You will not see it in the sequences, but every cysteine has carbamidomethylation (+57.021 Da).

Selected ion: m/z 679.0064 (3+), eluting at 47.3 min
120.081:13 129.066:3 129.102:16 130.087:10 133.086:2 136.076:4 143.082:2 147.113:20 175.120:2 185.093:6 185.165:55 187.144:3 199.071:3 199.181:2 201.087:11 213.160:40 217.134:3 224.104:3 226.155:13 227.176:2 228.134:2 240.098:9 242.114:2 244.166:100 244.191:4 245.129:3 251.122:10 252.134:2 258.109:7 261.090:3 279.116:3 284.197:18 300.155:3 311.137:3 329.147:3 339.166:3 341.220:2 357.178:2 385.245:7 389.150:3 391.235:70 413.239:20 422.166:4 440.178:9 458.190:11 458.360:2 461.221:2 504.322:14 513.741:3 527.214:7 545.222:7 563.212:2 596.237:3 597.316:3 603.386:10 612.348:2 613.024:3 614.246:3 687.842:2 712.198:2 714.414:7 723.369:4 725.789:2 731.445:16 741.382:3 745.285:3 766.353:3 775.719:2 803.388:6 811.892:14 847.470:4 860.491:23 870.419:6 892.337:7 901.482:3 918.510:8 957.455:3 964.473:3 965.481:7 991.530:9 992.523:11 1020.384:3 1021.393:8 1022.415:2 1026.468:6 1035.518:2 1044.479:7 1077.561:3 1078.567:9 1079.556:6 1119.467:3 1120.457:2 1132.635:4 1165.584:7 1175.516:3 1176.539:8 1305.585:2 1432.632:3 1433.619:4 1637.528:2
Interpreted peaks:
- y1, 147.113
- y2, 244.166
- y3, 391.235
- y4, 504.322
- y5, 603.386
- y6, 731.445
- y7, 860.491
- y8, 991.530
- y9, 1078.567
- y10, 1165.584
- y15^2, 811.892
- b2, 213.160
- b3, 284.197
- b4, 413.239
- b6, 597.316
- b8, 741.382
- b9, 870.419
- b10, 957.455
- b11, 1044.479
- b12, 1175.516
- b14, 1432.632
- y1-H2O, 129.102
- y1-NH3, 130.087
- y2-H2O, 226.155
- y6-NH3, 714.414
- y15-NH3^2, 803.388
- b8-H2O, 723.369
- b11-H2O, 1026.468
- a2, 185.165
- a4, 385.245
- PS internal, 185.093
- AE internal, 201.087
- FP-CO internal, 217.134
- PSG-H2O internal, 224.104
- QV internal, 228.134
- EQ-H2O internal, 240.098
- PSG internal, 242.114
- FP internal, 245.129
- EQ internal, 258.109
- ME internal, 261.090
- VAE internal, 300.155
- PSGS internal, 329.147
- EQV-H2O internal, 339.166
- QVL internal, 341.220
- EQV internal, 357.178
- MEQ internal, 389.150
- PSGSE internal, 458.190
- PSGSES internal, 545.222
- imm F, 120.081
Putative IDs:
1. LVAEPSGSESSMEQVLFPK 99%
Mods: none; Calculated mass: 2033.9980 Da; Precursor error: -0.3 ppm; Matched intensity: 76%; Bonds covered: 15 of 18; Protein: Interferon regulatory factor 9 (IRF9, Q00978); Measured neutral mass: 2033.997 Da

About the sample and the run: This sample is of Homo sapiens origin. Digestion enzyme: trypsin. Tandem mass spectra were obtained by HCD.